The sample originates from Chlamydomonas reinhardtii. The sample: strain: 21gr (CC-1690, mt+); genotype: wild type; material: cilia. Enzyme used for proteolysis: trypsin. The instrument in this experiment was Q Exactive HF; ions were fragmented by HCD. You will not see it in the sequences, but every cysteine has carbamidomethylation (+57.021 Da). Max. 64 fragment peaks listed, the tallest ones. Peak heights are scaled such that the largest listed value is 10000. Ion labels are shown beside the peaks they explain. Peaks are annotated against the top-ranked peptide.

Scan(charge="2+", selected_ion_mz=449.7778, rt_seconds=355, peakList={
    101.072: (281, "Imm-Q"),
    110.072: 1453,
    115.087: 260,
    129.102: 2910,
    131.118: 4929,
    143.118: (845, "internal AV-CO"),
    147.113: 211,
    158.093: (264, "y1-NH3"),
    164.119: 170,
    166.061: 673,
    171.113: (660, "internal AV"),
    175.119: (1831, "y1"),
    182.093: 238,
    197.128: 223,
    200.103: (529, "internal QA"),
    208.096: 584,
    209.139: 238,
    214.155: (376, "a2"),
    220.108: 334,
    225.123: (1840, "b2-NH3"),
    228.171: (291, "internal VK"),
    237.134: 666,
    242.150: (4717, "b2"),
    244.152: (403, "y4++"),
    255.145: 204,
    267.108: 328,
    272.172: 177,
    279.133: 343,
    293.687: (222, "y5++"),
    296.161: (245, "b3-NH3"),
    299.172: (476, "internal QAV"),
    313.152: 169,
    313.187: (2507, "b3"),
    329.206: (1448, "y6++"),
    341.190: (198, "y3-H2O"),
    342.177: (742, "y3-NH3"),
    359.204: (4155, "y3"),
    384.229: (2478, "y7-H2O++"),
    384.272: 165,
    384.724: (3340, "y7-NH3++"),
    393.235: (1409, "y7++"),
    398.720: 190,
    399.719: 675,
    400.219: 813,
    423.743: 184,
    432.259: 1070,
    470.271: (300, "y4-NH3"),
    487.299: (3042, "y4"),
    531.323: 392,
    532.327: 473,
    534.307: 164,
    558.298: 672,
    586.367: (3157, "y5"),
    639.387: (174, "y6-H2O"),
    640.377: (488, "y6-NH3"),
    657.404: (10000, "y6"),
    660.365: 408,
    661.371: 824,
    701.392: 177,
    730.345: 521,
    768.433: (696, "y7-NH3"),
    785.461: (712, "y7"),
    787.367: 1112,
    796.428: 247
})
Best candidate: LQAVKPSR, 0.99
PTMs: none
Precursor mass error: +1.6 ppm
Intensity explained: 68%
Bond coverage: 6 of 7
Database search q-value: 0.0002
Protein match: Uncharacterized protein (CHLRE_11g477100v5, A0A2K3D8F0)
Protein positions: 448-455
Organism: Chlamydomonas reinhardtii
Precursor neutral mass: 897.541 Da
Residues the ladder does not order: P6-S7